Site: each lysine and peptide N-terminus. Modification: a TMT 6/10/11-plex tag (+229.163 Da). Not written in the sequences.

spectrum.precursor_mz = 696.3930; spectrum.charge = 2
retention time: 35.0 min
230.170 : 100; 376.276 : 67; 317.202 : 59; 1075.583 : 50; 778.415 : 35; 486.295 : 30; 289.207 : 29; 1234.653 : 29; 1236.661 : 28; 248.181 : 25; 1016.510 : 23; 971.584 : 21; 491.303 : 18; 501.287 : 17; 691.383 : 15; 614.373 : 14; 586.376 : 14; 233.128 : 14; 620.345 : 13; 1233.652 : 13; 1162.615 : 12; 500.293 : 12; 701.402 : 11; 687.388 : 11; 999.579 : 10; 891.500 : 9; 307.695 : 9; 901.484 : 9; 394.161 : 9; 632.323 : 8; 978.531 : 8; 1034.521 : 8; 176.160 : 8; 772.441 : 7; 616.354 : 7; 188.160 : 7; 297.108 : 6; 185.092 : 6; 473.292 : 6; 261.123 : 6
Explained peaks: y1 (376.28); y2 (491.30); y3 (620.35); y4 (691.38); y5 (778.42); y6 (891.50); y7 (978.53); y8 (1075.58); b1 (317.20); b3 (501.29); b4 (614.37); b5 (701.40); b6 (772.44); b7 (901.48); b8 (1016.51); a1 (289.21); a3 (473.29); a4 (586.38); prec-18^2+ (687.39); int PS (185.09); tag ion (230.17)
Possible identities:
1) SPSISAEDK	secure
Mass error: +0.4 ppm
Matched intensity: 67%
Cleavages seen: 8 of 8
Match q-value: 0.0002
Protein match: Adenine phosphoribosyltransferase (Aprt, P12426)
Taxon: Drosophila melanogaster
Precursor neutral mass: 1390.771 Da
Residues the ladder does not order: none

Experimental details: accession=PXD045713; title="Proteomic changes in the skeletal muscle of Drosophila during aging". The analysed material came from Drosophila melanogaster. The study asks how the skeletal muscle proteome of Drosophila changes with age, as part of work on the ubiquitin-conjugating enzyme UBE2D/eff in proteostasis. Thoraces from young (1-week) and old (8-week) male w1118 flies (5 biological replicates each) were TMT-labelled, pooled and fractionated, so every run holds all samples. Experimental condition: run type: fraction series; strain: w1118; material: thorax (skeletal muscle), male; mixed conditions: age 1 week and 8 weeks; fraction: 9. Enzyme: trypsin. The peptide ions were fragmented by HCD; the mass spectrometer was Orbitrap Fusion.